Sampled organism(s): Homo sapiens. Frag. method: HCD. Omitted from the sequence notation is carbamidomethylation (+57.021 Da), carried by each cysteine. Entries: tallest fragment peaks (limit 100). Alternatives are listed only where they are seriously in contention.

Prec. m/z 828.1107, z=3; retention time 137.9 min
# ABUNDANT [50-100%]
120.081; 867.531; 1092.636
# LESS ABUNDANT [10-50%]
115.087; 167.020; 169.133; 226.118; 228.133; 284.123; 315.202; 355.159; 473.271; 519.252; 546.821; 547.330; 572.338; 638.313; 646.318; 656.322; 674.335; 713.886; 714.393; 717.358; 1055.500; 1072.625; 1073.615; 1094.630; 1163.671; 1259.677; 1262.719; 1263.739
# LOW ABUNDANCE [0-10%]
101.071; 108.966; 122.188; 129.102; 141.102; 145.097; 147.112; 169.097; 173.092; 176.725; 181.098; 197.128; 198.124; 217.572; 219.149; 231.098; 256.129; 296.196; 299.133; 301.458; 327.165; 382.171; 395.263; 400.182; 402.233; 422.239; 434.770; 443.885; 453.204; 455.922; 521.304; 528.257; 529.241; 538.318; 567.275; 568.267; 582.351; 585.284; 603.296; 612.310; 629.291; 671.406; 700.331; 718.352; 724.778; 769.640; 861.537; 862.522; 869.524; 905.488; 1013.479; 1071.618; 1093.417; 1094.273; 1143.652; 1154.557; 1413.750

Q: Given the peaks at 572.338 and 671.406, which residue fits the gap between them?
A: With a residue mass of 99.068, valine (V) matches the gap of 99.068.

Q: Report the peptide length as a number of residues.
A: A total of 25 residues.

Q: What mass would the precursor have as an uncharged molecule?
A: Multiplying (m/z − 1.00728) by 3 gives a neutral mass of 2481.310 Da.

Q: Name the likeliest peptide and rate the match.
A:
* TATESLAPSNTFVAPQPVVVASPAK - confident

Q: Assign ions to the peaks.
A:
y1	147.112
y3	315.202
y4	402.233
y5	473.271
y6	572.338
y7	671.406
y9	867.531
y11	1092.636
y11^2+	546.821
y12	1163.671
b2	173.092
b6	603.296
b7	674.335
y1-H2O	129.102
y5-H2O^2+	228.133
b3-H2O	256.129
b6-H2O	585.284
b7-H2O	656.322
b11-H2O	1055.500
a2	145.097
internal AP-CO	141.102
internal AP	169.097
internal PV-CO	169.133
internal PV	197.128
internal PQ-CO	198.124
internal PQ	226.118
internal TE	231.098
internal PVV	296.196
internal PSN	299.133
internal ASPA	327.165
internal PVVV	395.263
internal PSNT	400.182
internal PQPV	422.239
internal PQPVV	521.304
internal PSNTFV	646.318
Imm-Q	101.071
Imm-F	120.081